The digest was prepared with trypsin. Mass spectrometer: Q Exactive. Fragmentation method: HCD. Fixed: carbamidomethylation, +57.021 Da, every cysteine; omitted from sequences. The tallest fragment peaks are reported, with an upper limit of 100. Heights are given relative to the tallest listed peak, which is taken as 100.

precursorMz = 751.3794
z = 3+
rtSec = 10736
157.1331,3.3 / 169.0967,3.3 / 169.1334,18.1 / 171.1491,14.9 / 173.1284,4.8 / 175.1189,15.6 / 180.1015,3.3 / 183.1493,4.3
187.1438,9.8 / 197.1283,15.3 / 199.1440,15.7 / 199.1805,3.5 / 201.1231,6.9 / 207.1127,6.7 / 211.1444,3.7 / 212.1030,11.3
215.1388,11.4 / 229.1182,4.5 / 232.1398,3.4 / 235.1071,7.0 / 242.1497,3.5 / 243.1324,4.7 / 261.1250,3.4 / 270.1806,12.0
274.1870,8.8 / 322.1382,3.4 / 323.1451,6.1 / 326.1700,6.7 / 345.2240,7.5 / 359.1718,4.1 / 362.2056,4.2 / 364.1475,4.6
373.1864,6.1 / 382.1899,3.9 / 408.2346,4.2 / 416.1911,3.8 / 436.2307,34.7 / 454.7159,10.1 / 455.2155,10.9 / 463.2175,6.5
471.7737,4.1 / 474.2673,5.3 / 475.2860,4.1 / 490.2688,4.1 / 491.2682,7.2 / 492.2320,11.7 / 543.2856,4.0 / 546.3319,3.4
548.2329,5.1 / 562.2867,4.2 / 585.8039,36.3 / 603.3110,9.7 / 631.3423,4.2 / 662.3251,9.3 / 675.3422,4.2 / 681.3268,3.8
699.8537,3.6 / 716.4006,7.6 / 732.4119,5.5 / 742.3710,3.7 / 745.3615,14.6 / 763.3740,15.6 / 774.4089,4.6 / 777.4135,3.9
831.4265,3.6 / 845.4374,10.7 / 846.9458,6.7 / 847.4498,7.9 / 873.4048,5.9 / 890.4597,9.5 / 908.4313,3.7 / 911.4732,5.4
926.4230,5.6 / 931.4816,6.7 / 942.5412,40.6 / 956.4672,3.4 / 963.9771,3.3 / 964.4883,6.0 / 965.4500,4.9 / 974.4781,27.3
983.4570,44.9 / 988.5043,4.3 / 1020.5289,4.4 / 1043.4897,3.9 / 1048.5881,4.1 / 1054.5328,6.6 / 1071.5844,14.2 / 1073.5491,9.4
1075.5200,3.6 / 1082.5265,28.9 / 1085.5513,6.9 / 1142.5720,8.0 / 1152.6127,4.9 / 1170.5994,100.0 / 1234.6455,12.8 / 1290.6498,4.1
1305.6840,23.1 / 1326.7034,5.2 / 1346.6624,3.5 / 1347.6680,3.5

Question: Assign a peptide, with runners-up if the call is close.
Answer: HGGAIPETYGVPVEEIQ(deam)EGIR
Assignment confidence: 99%

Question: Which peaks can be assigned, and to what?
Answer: 169.1334 VP-28 internal | 175.1189 y1 | 183.1493 IP-28 internal | 197.1283 VP internal | 201.1231 VE-28 internal | 211.1444 IP internal | 215.1388 EI-28 internal | 229.1182 VE internal | 242.1497 GAI internal | 243.1324 EI internal | 322.1382 TYG internal | 323.1451 b4 | 326.1700 PVE internal | 345.2240 y3 | 373.1864 b8-18^2 | 382.1899 b8^2 | 408.2346 a5 | 436.2307 b5 | 454.7159 b9-18^2 | 455.2155 PVEE internal | 474.2673 y4 | 492.2320 b10^2 | 548.2329 PETYG internal | 585.8039 y10^2 | 603.3110 y5 | 662.3251 b7 | 716.4006 y6 | 763.3740 b8 | 845.4374 y7 | 908.4313 b9-18 | 956.4672 y8-18 | 965.4500 b10-18 | 974.4781 y8 | 983.4570 b10 | 1054.5328 a11 | 1073.5491 y9 | 1082.5265 b11 | 1170.5994 y10

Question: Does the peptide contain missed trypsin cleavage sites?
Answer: Zero.

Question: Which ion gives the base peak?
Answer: The peak at m/z 1170.5994 is y10: the last 10 residues (PVEEIQEGIR), charge 1+.

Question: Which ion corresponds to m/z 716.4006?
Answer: The peak at m/z 716.4006 is the ion y6, which here means the last 6 residues (IQEGIR), charge 1+.

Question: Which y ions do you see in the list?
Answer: y1, y3, y4, y5, y6, y7, y8, y9 and y10.